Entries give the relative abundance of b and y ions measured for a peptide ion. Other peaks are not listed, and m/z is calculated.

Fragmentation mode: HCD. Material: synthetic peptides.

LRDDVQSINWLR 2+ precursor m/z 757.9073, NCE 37
175.119	100	y(1)
270.192	21	b(2)
288.203	34	y(2)
364.190	3	b(6)(2+)
385.219	25	b(3)
407.706	5	b(7)(2+)
474.282	14	y(3)
500.246	87	b(4)
521.270	2	b(9)(2+)
588.325	20	y(4)
599.315	13	b(5)
614.309	5	b(10)(2+)
727.373	20	b(6)
788.441	42	y(6)
814.405	28	b(7)
916.500	44	y(7)
927.489	17	b(8)
1015.568	67	y(8)
1041.532	63	b(9)
1130.595	26	y(9)
1227.612	18	b(10)
1245.622	48	y(10)
1340.696	9	b(11)

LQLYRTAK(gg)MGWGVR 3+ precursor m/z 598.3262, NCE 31
175.119	4	y(1)
242.150	20	b(2)
331.209	1	y(3)
355.234	2	b(3)
517.288	3	y(4)
544.814	1	b(8)(2+)
560.290	3	y(9)(2+)
574.310	9	y(5)
638.341	4	y(10)(2+)
638.845	3	b(10)(2+)
705.350	8	y(6)
719.872	25	y(11)(2+)
776.414	100	y(12)(2+)
840.444	22	y(13)(2+)
846.483	2	b(7)
947.488	2	y(7)

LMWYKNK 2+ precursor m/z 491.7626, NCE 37
147.113	12	y(1)
245.132	20	b(2)
261.156	100	y(2)
361.688	5	b(5)(2+)
369.700	13	y(5)(2+)
389.251	75	y(3)
431.211	5	b(3)
435.221	8	y(6)(2+)
552.314	81	y(4)
594.274	2	b(4)
722.369	5	b(5)
738.393	78	y(5)
869.434	22	y(6)

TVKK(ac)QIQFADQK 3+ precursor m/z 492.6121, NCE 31
147.113	15	y(1)
201.123	29	b(2)
275.171	48	y(2)
314.195	13	b(5)(2+)
370.737	9	b(6)(2+)
390.198	22	y(3)
461.235	36	y(4)
499.324	9	b(4)
608.304	100	y(5)
627.382	43	b(5)
638.356	58	y(10)(2+)
687.891	10	y(11)(2+)
736.362	30	y(6)
740.466	16	b(6)
849.446	10	y(7)
868.525	2	b(7)
977.505	6	y(8)
1147.611	8	y(9)

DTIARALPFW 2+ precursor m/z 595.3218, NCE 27
205.097	30	y(1)
217.082	4	b(2)
352.166	9	y(2)
371.216	3	b(7)(2+)
419.743	11	b(8)(2+)
449.218	47	y(3)
557.304	2	b(5)
562.302	2	y(4)
628.341	7	b(6)
741.425	100	b(7)
789.441	3	y(6)
860.478	12	y(7)
973.562	8	y(8)
985.547	64	b(9)

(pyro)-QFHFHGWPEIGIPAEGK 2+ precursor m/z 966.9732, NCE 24
147.113	1	y(1)
204.134	9	y(2)
333.177	6	y(3)
396.167	11	b(3)
404.214	2	y(4)
501.267	100	y(5)
543.235	13	b(4)
614.351	3	y(6)
660.301	5	b(11)(2+)
671.372	15	y(7)
680.294	23	b(5)
695.859	2	y(13)(2+)
716.844	3	b(12)(2+)
737.315	11	b(6)
769.394	2	y(14)(2+)
784.456	6	y(8)
837.923	4	y(15)(2+)
865.410	5	b(15)(2+)
893.920	1	b(16)(2+)
913.499	1	y(9)
923.395	38	b(7)
1010.552	40	y(10)
1020.448	1	b(8)
1149.490	5	b(9)
1196.631	7	y(11)
1253.652	17	y(12)
1262.574	9	b(10)
1319.596	6	b(11)
1390.711	12	y(13)
1432.680	45	b(12)
1537.780	2	y(14)
1600.770	3	b(14)
1729.812	3	b(15)

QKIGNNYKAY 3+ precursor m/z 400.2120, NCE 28
182.081	100	y(1)
253.118	38	y(2)
257.161	5	b(2)
272.642	5	y(4)(2+)
328.180	3	b(6)(2+)
329.663	3	y(5)(2+)
370.245	3	b(3)
381.213	75	y(3)
427.266	14	b(4)
471.738	2	y(8)(2+)
509.277	8	b(9)(2+)
535.785	11	y(9)(2+)
541.309	6	b(5)
544.277	38	y(4)
658.320	11	y(5)
772.362	2	y(6)
818.416	5	b(7)
829.384	11	y(7)
942.468	3	y(8)

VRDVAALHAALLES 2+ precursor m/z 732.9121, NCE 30
235.092	1	y(2)
348.177	2	y(3)
371.204	1	b(3)
431.748	26	b(8)(2+)
467.267	44	b(9)(2+)
502.785	100	b(10)(2+)
559.327	55	b(11)(2+)
612.346	3	b(6)
615.870	14	b(12)(2+)
680.391	17	b(13)(2+)
725.430	13	b(7)
740.394	2	y(7)
862.489	7	b(8)
933.526	3	b(9)
1004.564	3	b(10)
1117.648	2	b(11)

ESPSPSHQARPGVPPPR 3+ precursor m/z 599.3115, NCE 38
175.119	8	y(1)
217.082	4	b(2)
233.642	2	y(4)(2+)
369.224	4	y(3)
466.277	31	y(4)
473.783	10	y(9)(2+)
537.812	21	y(10)(2+)
606.341	20	y(11)(2+)
649.857	30	y(12)(2+)
698.384	100	y(13)(2+)
719.420	16	y(7)
741.900	41	y(14)(2+)
790.426	39	y(15)(2+)

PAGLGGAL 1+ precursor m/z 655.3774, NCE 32
132.102	4	y(1)
169.097	21	b(2)
203.139	6	y(2)
226.119	100	b(3)
260.160	5	y(3)
317.182	13	y(4)
339.203	58	b(4)
396.224	22	b(5)
430.266	11	y(5)
453.246	22	b(6)
487.287	20	y(6)
524.283	61	b(7)
558.325	14	y(7)

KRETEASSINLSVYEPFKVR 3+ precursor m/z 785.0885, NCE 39
175.119	74	y(1)
274.187	13	y(2)
285.203	4	b(2)
323.705	7	y(5)(2+)
401.706	6	b(7)(2+)
402.282	10	y(3)
445.222	11	b(8)(2+)
501.764	4	b(9)(2+)
549.351	10	y(4)
558.786	6	b(10)(2+)
615.328	4	b(11)(2+)
644.336	12	b(5)
646.404	100	y(5)
715.373	11	b(6)
775.446	18	y(6)
776.430	13	y(13)(2+)
802.405	10	b(7)
854.431	5	b(15)(2+)
889.437	20	b(8)
938.509	50	y(7)
1002.521	9	b(9)
1037.578	18	y(8)
1116.564	14	b(10)
1124.610	26	y(9)
1237.694	5	y(10)